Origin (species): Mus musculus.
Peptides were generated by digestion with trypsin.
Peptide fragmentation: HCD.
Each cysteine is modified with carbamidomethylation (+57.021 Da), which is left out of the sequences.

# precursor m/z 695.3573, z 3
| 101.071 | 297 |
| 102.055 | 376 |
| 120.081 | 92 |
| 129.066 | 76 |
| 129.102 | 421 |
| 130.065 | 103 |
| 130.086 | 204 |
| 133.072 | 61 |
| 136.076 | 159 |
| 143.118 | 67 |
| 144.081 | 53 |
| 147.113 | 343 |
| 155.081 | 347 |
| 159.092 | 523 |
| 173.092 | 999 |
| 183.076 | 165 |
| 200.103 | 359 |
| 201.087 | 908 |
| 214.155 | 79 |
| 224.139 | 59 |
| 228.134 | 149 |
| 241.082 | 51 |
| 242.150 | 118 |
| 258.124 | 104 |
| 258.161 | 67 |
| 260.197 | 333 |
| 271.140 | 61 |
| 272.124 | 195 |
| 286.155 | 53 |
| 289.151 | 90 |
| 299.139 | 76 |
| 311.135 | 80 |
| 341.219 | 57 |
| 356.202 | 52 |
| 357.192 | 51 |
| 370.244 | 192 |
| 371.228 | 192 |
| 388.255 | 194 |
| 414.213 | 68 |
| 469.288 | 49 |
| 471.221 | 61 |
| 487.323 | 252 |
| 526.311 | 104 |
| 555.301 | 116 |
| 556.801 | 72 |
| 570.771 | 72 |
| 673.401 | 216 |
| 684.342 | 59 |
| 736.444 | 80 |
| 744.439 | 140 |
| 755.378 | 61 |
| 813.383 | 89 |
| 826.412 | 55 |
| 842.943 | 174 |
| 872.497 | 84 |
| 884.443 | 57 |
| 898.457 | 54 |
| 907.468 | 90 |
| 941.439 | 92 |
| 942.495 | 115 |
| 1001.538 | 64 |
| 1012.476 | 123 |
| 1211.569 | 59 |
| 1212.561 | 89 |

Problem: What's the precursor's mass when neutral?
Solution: By the relation M = (m/z − 1.00728) × 3, M is 2083.050 Da.

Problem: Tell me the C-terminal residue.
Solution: That is lysine (K).

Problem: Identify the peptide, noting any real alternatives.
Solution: AEAQAQRAQEEQAWVQLK (prob. 0.99)

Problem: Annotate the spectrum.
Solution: 147.11 y1 | 260.20 y2 | 388.26 y3 | 487.32 y4 | 673.40 y5 | 744.44 y6 | 872.50 y7 | 1001.54 y8 | 842.94 y14(2+) | 942.50 y16(2+) | 201.09 b2 | 272.12 b3 | 471.22 b5 | 755.38 b7 | 826.41 b8 | 1212.56 b11 | 129.10 y1-H2O | 130.09 y1-NH3 | 370.24 y3-H2O | 371.23 y3-NH3 | 898.46 y15-NH3(2+) | 183.08 b2-H2O | 173.09 a2 | 200.10 int(AQ) | 214.16 int(QL-CO) | 228.13 int(VQ) | 242.15 int(QL) | 258.12 int(AW) | 258.16 int(WV-CO) | 271.14 int(AQA) | 286.16 int(WV) | 341.22 int(VQL) | 356.20 int(AQR) | 357.19 int(AWV) | 414.21 int(WVQ) | 101.07 Q immonium | 102.06 E immonium | 159.09 W immonium

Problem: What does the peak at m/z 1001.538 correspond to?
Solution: What appears at m/z 1001.538 is y8, namely the last 8 residues (EQAWVQLK), charge 1+.

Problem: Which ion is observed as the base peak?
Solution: m/z 173.092, ion a2, the first 2 residues (AE), charge 1+, minus CO.

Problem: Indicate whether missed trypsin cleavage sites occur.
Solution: Uncut after R7; total 1.

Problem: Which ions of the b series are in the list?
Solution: b2, b3, b5, b7, b8 and b11.